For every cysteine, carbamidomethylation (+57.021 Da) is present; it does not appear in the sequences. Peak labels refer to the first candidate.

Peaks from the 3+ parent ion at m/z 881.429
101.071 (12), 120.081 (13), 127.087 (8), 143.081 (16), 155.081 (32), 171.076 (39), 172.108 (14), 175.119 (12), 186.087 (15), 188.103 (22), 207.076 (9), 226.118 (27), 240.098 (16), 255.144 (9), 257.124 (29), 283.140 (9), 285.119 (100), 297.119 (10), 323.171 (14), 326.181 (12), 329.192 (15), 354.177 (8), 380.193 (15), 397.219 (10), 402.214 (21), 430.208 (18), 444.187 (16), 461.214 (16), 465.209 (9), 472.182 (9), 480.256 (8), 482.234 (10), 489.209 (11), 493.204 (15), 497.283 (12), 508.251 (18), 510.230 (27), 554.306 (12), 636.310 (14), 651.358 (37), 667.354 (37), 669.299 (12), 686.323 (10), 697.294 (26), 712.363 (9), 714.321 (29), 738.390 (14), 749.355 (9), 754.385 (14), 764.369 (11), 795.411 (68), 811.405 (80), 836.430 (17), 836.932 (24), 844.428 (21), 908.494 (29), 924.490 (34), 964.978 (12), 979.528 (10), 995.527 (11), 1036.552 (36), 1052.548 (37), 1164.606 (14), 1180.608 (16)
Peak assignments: imm Q (101.071), imm F (120.081), y1 (175.119), internal PGA (226.118), y2-NH3 (255.144), internal AGQ (257.124), internal GAPG (283.140), internal P[Oxidation]GN (285.119), internal PGAP (323.171), y7 2+ (326.181), y3 (329.192), internal PAGQ (354.177), internal PGAPG (380.193), a5 (461.214), b5-NH3 (472.182), y5-NH3 (480.256), internal PAGQQ (482.234), b5 (489.209), y5 (497.283), internal P[Oxidation]GNPGA (510.230), y6 (554.306), y7 (651.358), a8 (686.323), b8-NH3 (697.294), b8 (714.321), y8 (738.390), y9 (795.411), y19 2+ (844.428), y10 (908.494), y22 2+ (964.978), y11 (979.528), y12 (1036.552), y13 (1164.606)
Candidate: GFP[Oxidation]GNPGAPGSP[Oxidation]GPAGQQGAIGSPGPAGPR (0.15) / GFP[Oxidation]GNPGAP[Oxidation]GSPGPAGQQGAIGSPGPAGPR (0.15) / GFP[Oxidation]GNPGAPGSPGPAGQQGAIGSP[Oxidation]GPAGPR (0.05)
These differ only in where the modification sits.
Neutral mass: 2641.265 Da

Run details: Sampled organism(s): Homo sapiens. Peptides were produced with trypsin as the protease. Measured on Q Exactive.